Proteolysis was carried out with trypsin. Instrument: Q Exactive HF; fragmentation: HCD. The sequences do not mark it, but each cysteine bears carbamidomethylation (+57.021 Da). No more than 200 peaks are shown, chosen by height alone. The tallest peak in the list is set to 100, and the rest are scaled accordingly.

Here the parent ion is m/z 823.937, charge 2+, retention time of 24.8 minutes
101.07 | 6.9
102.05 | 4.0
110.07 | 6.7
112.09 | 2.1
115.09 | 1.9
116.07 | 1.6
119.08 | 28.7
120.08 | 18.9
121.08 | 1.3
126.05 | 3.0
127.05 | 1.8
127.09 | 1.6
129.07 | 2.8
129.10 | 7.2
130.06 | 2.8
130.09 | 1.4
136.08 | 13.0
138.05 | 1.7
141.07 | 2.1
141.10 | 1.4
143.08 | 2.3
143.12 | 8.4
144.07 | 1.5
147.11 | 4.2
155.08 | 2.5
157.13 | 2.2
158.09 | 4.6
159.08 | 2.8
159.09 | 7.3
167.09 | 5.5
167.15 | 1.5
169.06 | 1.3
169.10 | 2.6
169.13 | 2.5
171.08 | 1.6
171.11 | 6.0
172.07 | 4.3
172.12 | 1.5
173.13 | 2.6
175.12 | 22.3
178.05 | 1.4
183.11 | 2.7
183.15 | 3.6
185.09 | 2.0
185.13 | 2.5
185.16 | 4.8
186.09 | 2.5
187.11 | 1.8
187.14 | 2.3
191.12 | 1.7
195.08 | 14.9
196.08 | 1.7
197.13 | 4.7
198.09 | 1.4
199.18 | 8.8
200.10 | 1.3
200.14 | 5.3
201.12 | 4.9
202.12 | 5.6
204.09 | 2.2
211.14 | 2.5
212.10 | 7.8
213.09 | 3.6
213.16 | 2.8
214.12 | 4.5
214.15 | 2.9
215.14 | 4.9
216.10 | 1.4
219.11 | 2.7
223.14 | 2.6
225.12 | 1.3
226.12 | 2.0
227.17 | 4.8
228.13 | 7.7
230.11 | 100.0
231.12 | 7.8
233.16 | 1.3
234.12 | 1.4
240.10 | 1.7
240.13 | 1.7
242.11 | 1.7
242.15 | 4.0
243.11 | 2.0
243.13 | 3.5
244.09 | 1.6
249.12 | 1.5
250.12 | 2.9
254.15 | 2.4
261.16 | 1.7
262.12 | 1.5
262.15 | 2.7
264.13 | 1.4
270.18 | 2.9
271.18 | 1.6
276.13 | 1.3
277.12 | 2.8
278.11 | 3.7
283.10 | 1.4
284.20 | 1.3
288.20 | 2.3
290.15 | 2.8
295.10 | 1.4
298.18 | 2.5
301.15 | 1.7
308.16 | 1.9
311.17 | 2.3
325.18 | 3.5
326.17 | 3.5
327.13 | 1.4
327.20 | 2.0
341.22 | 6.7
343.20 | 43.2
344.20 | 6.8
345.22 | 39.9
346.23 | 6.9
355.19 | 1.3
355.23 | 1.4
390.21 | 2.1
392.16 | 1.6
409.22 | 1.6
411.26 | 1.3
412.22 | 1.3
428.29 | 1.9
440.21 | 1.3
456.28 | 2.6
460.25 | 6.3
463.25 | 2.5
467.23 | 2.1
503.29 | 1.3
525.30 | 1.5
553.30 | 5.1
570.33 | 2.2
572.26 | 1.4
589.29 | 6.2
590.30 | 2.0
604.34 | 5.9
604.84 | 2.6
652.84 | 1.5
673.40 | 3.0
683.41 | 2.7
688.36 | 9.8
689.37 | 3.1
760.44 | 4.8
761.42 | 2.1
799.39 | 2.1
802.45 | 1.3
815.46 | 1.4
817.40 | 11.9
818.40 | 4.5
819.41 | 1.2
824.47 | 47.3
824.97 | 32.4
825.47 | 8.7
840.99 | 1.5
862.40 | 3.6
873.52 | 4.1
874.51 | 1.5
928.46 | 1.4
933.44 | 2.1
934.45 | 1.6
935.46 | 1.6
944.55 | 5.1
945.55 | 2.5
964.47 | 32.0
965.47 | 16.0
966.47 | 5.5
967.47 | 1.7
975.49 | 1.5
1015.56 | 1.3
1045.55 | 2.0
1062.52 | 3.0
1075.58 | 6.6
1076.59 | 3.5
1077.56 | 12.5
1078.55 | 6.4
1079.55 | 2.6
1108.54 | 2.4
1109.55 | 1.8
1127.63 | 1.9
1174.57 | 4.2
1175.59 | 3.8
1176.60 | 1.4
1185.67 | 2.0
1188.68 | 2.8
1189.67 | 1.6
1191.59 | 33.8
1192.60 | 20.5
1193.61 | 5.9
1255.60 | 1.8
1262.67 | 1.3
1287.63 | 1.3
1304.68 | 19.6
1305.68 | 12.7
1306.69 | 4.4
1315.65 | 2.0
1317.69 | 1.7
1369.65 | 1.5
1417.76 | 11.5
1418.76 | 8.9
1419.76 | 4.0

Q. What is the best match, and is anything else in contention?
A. TQLINLFEVEDGIR - secure

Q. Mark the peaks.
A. 101.07 = imm(Q) | 102.05 = imm(E) | 112.09 = imm(R-NH3) | 120.08 = imm(F) | 121.08 = imm(F) iso1 | 143.12 = int(GI-CO) | 158.09 = y1-NH3 | 171.11 = int(GI) | 172.12 = int(GI) iso1 | 175.12 = y1 | 199.18 = int(LI-CO) | 200.14 = int(IN-CO) | 202.12 = a2 | 212.10 = b2-H2O | 213.09 = b2-NH3 | 214.15 = int(QL-CO) | 227.17 = int(LI) | 228.13 = int(IN) | 230.11 = b2 | 231.12 = b2 iso1 | 233.16 = int(LF-CO) | 242.15 = int(QL) | 249.12 = int(FE-CO) | 261.16 = int(LF) | 277.12 = int(FE) | 288.20 = y2 | 325.18 = b3-H2O | 326.17 = b3-NH3 | 341.22 = int(LIN) | 343.20 = b3 | 344.20 = b3 iso1 | 345.22 = y3 | 346.23 = y3 iso1 | 355.23 = int(QLI) | 428.29 = a4 | 456.28 = b4 | 460.25 = y4 | 553.30 = b5-NH3 | 570.33 = b5 | 572.26 = y5-NH3 | 589.29 = y5 | 590.30 = y5 iso1 | 652.84 = y11++ | 683.41 = b6 | 688.36 = y6 | 689.37 = y6 iso1 | 799.39 = y7-H2O | 817.40 = y7 | 818.40 = y7 iso1 | 819.41 = y7 iso2 | 964.47 = y8 | 965.47 = y8 iso1 | 966.47 = y8 iso2 | 967.47 = y8 iso3 | 1077.56 = y9 | 1174.57 = y10-NH3 | 1191.59 = y10 | 1192.60 = y10 iso1 | 1193.61 = y10 iso2 | 1304.68 = y11 | 1305.68 = y11 iso1 | 1306.69 = y11 iso2 | 1417.76 = y12 | 1418.76 = y12 iso1 | 1419.76 = y12 iso2